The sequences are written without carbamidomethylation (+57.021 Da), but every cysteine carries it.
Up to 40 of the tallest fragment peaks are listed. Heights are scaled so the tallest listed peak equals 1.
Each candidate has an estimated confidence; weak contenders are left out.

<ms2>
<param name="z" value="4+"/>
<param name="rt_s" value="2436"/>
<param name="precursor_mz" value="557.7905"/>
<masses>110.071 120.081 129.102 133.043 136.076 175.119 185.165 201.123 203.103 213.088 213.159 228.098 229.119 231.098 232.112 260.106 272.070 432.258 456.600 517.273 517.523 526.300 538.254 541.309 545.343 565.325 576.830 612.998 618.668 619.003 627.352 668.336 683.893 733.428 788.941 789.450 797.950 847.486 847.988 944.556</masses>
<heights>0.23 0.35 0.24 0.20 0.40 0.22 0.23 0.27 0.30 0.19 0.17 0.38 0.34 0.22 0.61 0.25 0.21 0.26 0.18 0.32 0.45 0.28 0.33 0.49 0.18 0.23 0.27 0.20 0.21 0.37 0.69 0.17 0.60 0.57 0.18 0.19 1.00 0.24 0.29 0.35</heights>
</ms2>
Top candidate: GSTECVEVLTAHGASALIKER
Confidence: high, 99%
Calculated monoisotopic mass: 2227.1267 Da
Mass error: +2.8 ppm
Protein match: Serine/threonine-protein phosphatase 6 regulatory ankyrin repeat subunit C (ANKRD52, Q8NB46)
Neutral mass: 2227.133 Da
Fragment assignments:
y1 175.12
y3 432.26
y4 545.34
y9 944.56
y10++ 541.31
y11++ 576.83
y12++ 627.35
y13++ 683.89
y14++ 733.43
y15++ 797.95
y16++ 847.49
y16+++ 565.33
y17+++ 618.67
y15-H2O++ 788.94
b3-H2O 228.10
VL-CO internal 185.17
VE-CO internal 201.12
TE-CO internal 203.10
TE-H2O internal 213.09
VL internal 213.16
VE internal 229.12
TE internal 231.10
CV-CO internal 232.11
CV internal 260.11
imm(H) 110.07
imm(C(cam)) 133.04
y17+++ isotope 619.00
y16++ isotope 847.99

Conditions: The sample was sourced from Homo sapiens. The sample: strain: HEK293T; medium: DMEM with 10% fetal calf serum and 2 mM glutamine; method: Q Exactive, HCD, label-free. Digest: trypsin. Method used for fragmentation: HCD.